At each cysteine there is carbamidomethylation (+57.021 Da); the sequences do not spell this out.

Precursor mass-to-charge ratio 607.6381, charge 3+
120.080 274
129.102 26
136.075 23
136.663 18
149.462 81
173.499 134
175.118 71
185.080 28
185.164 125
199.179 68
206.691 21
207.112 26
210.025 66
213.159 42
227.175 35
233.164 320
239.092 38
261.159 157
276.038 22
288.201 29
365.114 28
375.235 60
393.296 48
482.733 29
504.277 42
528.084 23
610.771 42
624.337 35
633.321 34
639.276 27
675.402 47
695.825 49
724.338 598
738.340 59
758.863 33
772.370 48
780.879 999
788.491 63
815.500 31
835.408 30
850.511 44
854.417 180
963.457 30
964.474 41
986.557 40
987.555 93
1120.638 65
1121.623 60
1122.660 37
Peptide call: unidentified
Measured neutral mass: 1819.892 Da

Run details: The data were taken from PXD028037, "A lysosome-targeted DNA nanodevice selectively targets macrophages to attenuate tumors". Organism(s): Mus musculus. The digestion used trypsin. Instrument = Orbitrap Fusion Lumos; fragmentation = HCD.